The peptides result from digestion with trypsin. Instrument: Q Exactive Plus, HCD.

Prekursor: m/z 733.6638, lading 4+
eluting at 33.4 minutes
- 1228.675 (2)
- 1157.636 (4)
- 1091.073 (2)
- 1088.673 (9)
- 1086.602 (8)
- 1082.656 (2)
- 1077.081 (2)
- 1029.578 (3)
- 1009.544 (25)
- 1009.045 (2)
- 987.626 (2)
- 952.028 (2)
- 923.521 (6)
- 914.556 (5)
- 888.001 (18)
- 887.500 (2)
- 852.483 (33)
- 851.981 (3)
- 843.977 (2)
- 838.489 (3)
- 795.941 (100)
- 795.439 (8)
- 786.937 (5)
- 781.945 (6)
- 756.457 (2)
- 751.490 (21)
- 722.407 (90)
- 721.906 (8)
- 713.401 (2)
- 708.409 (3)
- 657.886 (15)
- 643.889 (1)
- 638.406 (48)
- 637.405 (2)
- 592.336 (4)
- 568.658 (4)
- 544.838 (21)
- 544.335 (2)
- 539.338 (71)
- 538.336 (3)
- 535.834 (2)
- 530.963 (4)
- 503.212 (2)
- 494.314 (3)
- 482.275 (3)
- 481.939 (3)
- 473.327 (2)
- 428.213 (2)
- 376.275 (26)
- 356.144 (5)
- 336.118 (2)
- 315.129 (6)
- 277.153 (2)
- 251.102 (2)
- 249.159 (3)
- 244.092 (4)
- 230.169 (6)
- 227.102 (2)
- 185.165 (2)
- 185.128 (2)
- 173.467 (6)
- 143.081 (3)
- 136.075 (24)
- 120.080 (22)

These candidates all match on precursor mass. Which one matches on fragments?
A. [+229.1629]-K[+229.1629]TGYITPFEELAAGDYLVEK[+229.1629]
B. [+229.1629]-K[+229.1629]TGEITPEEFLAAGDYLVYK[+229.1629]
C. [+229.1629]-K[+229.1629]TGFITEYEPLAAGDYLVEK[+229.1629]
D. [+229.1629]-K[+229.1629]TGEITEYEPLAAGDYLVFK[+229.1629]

B fits best. In terms of matched b and y ions, the counts are 1 for A, 22 for B, 1 for C and 5 for D.

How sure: 0.99
Fragment matches: 376.275 y1, 539.338 y2, 638.406 y3, 751.490 y4, 914.556 y5, 1029.578 y6, 1086.602 y7, 1157.636 y8, 1228.675 y9, 987.626 b5, 494.314 b5^2+, 1088.673 b6, 544.838 b6^2+, 657.886 b8^2+, 722.407 b9^2+, 795.941 b10^2+, 852.483 b11^2+, 888.001 b12^2+, 923.521 b13^2+, 952.028 b14^2+, 1009.544 b15^2+, 1091.073 b16^2+, 535.834 b6-H2O^2+, 713.401 b9-H2O^2+, 786.937 b10-H2O^2+, 843.977 b11-NH3^2+, 143.081 int AA, 185.128 int LA, 227.102 int PE, 244.092 int AGD, 249.159 int YL-CO, 277.153 int YL, 315.129 int AAGD, 336.118 int GDY, 356.144 int PEE, 503.212 int PEEF, 120.080 imm. F, 136.075 imm. Y, 230.169 tag ion